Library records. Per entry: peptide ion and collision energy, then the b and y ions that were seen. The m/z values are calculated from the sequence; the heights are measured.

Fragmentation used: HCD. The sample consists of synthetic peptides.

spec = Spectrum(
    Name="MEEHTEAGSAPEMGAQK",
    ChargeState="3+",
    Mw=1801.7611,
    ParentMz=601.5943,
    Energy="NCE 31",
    msms=[(380.6866, 100.0, "y7²⁺"), (760.3658, 99.0, "y7"), (534.2704, 30.3, "y5"), (663.3130, 21.6, "y6"), (972.3727, 15.2, "b9"), (403.2299, 14.1, "y4"), (885.3407, 13.5, "b8"), (757.2821, 12.4, "b6"), (828.3193, 11.5, "b7"), (1043.4098, 9.1, "b10"), (628.2396, 6.8, "b5"), (527.1918, 5.3, "b4"), (486.6900, 5.2, "b9²⁺"), (831.4029, 5.1, "y8"), (147.1128, 4.1, "y1"), (416.2051, 4.0, "y8²⁺"), (261.0904, 4.0, "b2"), (275.1714, 3.7, "y2"), (414.6633, 3.6, "b7²⁺"), (379.1447, 3.4, "b6²⁺"), (975.4564, 3.1, "y10"), (346.2085, 2.9, "y3"), (918.4349, 1.9, "y9"), (729.2872, 1.7, "b14²⁺"), (443.1740, 1.4, "b8²⁺"), (836.3676, 1.4, "y16²⁺"), (1046.4935, 1.2, "y11"), (522.2086, 1.0, "b10²⁺"), (1175.5361, 0.9, "y12")]
)

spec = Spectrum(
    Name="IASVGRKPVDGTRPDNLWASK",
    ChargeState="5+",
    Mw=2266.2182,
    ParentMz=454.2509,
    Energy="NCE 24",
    msms=[(622.8228, 100.0, "y11²⁺"), (680.3362, 63.7, "y12²⁺"), (666.0289, 43.0, "y18³⁺"), (185.1284, 41.7, "b2"), (341.8697, 39.0, "b10³⁺"), (633.0062, 37.8, "y17³⁺"), (491.2613, 37.2, "y4"), (147.1128, 34.8, "y1"), (555.3007, 27.9, "b16³⁺"), (592.9954, 24.4, "b17³⁺"), (519.2670, 24.3, "y14³⁺"), (305.1819, 23.2, "y3"), (234.1448, 16.1, "y2"), (695.0396, 14.4, "y19³⁺"), (517.2864, 13.8, "b15³⁺"), (832.4474, 13.7, "b16²⁺"), (718.3882, 11.3, "y6")]
)

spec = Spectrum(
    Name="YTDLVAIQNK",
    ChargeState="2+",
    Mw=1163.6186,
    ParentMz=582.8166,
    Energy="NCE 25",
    msms=[(573.3355, 100.0, "y5"), (900.5149, 77.4, "y8"), (672.4039, 68.8, "y6"), (380.1452, 46.6, "b3"), (265.1183, 43.9, "b2"), (493.2293, 27.5, "b4"), (502.2984, 25.7, "y4"), (785.4880, 21.0, "y7"), (389.2143, 18.1, "y3"), (1001.5626, 18.1, "y9"), (592.2977, 15.9, "b5"), (261.1557, 11.9, "y2"), (663.3348, 8.5, "b6"), (147.1128, 4.3, "y1"), (776.4189, 3.1, "b7"), (501.2849, 2.2, "y9²⁺"), (904.4775, 0.9, "b8"), (336.7056, 0.7, "y6²⁺"), (393.2476, 0.6, "y7²⁺"), (450.7611, 0.6, "y8²⁺"), (1018.5204, 0.4, "b9")]
)

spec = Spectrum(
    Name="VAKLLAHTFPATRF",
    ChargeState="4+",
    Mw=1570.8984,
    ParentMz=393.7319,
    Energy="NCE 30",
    msms=[(423.2350, 100.0, "y3"), (494.2722, 55.2, "y4"), (591.3250, 38.2, "y5"), (417.7634, 33.0, "b8²⁺"), (367.2396, 24.7, "b7²⁺"), (491.2976, 20.2, "b9²⁺"), (296.1661, 18.2, "y5²⁺"), (171.1128, 15.0, "b2"), (322.1874, 12.1, "y2"), (166.0863, 8.0, "y1"), (839.4410, 5.5, "y7"), (596.4130, 5.2, "b6"), (637.3562, 5.0, "y11²⁺"), (425.2399, 4.1, "y11³⁺"), (738.3933, 3.8, "y6"), (412.2918, 3.3, "b4"), (834.5196, 2.8, "b8")]
)

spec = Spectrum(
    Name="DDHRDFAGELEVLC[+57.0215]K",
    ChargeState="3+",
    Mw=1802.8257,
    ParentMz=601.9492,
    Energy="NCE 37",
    msms=[(307.1435, 100.0, "y2"), (522.2125, 57.3, "b9²⁺"), (320.1277, 46.4, "b5²⁺"), (420.2275, 46.4, "y3"), (1043.4177, 39.5, "b9"), (648.3385, 33.3, "y5"), (519.2960, 31.7, "y4"), (393.6619, 30.7, "b6²⁺"), (457.6912, 28.3, "b8²⁺"), (643.2758, 27.1, "b11²⁺"), (639.2481, 23.0, "b5"), (578.7545, 22.1, "b10²⁺"), (914.3751, 22.1, "b8"), (147.1128, 22.0, "y1"), (429.1805, 21.3, "b7²⁺"), (761.4226, 18.5, "y6"), (947.4866, 13.7, "y8"), (786.3165, 12.6, "b6"), (857.3536, 10.7, "b7"), (1285.5443, 9.6, "b11"), (1156.5018, 6.1, "b10"), (524.2212, 5.9, "b4"), (368.1201, 5.2, "b3"), (829.3674, 4.7, "b14²⁺"), (262.6142, 4.5, "b4²⁺"), (890.4652, 2.2, "y7"), (231.0612, 2.1, "b2"), (1018.5237, 2.1, "y9"), (718.8638, 1.3, "y12²⁺"), (692.8101, 1.3, "b12²⁺")]
)